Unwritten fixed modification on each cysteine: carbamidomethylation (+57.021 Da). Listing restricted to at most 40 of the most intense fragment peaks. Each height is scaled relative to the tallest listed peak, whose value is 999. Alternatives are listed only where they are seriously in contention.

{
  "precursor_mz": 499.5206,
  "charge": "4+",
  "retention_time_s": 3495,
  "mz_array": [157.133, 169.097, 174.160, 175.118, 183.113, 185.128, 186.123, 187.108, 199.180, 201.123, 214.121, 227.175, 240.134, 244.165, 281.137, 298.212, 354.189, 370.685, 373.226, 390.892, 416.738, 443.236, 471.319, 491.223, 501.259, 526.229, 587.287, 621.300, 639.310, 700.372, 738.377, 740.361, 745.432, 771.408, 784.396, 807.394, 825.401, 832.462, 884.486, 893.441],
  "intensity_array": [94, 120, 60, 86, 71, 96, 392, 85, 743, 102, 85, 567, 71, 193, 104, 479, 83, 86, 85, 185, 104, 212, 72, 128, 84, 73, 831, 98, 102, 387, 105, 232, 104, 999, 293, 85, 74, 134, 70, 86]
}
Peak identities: y2 at 244.165 | y7 at 745.432 | y7(2+) at 373.226 | y8 at 832.462 | y8(2+) at 416.738 | y12(3+) at 390.892 | b5 at 526.229 | b6 at 639.310 | b7 at 738.377 | b8 at 825.401 | b6-18 at 621.300 | b8-18 at 807.394 | a2 at 187.108
Leading candidate: DVSHSIVSPAAVSPAHPVPK
Estimated confidence: 90%
Next best: -
Calculated monoisotopic mass: 1994.0585 Da
Precursor error: -2.6 ppm
Intensity explained: 18%
Cleavages seen: 7 of 19
Protein's organism: Cricetulus griseus
Neutral mass: 1994.053 Da
Order taken from the database: D1-S5, P9-V12, P14-V18, P19-K20

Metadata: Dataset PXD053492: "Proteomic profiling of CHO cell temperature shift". Derived from Cricetulus griseus. Conditions of this sample: strain: CHO-K1 (monoclonal antibody producing); material: cells; medium: SFM-II; treatment: 37 °C (no shift). Enzyme: trypsin. The fragmentation method was HCD, and the measurements were made on Orbitrap Eclipse.